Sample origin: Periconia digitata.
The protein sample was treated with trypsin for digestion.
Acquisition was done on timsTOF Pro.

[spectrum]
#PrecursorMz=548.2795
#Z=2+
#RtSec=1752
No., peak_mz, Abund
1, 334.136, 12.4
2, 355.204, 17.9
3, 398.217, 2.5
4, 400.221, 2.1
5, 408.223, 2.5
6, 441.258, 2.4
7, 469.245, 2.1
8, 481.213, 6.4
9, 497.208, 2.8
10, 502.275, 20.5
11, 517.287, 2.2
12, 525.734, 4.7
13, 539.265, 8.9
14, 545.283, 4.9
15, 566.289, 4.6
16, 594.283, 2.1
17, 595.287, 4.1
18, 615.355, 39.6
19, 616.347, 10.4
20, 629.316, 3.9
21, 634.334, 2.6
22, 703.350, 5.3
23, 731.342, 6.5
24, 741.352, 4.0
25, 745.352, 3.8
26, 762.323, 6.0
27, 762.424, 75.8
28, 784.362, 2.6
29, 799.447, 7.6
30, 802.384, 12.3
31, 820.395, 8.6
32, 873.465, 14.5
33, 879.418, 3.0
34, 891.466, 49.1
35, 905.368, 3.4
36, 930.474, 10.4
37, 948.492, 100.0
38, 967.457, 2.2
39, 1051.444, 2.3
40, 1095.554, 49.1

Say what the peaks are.
355.204 [y3]; 502.275 [y4]; 615.355 [y5]; 762.424 [y6]; 891.466 [y7]; 948.492 [y8]; 334.136 [b3]; 481.213 [b4]; 594.283 [b5]; 741.352 [b6]; 873.465 [y7-H2O]; 930.474 [y8-H2O]; 566.289 [a5]; 539.265 [prec-H2O²⁺]; 1095.554 [prec]; 398.217 [internal-LFH]; 408.223 [internal-FLF]; 545.283 [internal-FLFH]

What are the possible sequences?
FGEFLFHAK 99%

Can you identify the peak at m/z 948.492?
That peak, m/z 948.492, is y8: the last 8 residues (GEFLFHAK), charge 1+.

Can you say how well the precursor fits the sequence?
The deviation from the calculated m/z of 548.2847 is -9.5 ppm.

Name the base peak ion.
What appears at m/z 948.492 is y8, namely the last 8 residues (GEFLFHAK), charge 1+.